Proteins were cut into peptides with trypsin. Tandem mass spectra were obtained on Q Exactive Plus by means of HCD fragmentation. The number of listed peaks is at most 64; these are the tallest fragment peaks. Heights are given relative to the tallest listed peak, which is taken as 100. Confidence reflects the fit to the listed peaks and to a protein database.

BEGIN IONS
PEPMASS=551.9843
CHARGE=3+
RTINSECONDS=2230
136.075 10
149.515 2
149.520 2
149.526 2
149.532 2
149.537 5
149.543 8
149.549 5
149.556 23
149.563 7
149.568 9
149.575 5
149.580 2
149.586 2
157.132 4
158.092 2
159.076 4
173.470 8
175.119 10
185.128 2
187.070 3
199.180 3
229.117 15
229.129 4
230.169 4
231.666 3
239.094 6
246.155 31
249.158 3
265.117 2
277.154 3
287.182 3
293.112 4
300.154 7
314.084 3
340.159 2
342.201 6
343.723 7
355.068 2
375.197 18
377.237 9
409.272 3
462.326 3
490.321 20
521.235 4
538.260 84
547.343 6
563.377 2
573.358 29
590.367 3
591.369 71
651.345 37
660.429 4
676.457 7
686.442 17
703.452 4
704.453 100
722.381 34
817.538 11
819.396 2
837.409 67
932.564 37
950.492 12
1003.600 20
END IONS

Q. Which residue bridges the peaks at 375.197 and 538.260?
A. Gap of 163.063 observed, consistent with residue mass 163.063 for tyrosine (Y).

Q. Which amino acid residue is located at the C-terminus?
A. Arginine, written R.

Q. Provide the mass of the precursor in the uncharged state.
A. Evaluating 3 × (m/z − 1.00728) gives 1652.931 Da.

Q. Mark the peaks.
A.
ion	m/z
Y immonium	136.075
internal AL-CO	157.132
y1-NH3	158.092
internal DA-CO	159.076
y1	175.119
internal AL	185.128
internal DA	187.070
internal LD	229.117
y2-NH3	229.129
tag ion	230.169
y2	246.155
internal LY-CO	249.158
internal YE-CO	265.117
internal LY	277.154
internal YE	293.112
internal LDA	300.154
internal LLD	342.201
y3	375.197
b1	377.237
a2	462.326
b2	490.321
y4-NH3	521.235
y4	538.260
a3	563.377
b3-H2O	573.358
b3	591.369
y5	651.345
a4	676.457
b4-H2O	686.442
b4	704.453
y6	722.381
b5	817.538
y7-H2O	819.396
y7	837.409
b6	932.564
y8	950.492
b7	1003.600

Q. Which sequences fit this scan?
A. (+229.16)-FITLLDALYEAR, very high

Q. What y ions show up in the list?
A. y1, y2, y3, y4, y5, y6, y7 and y8.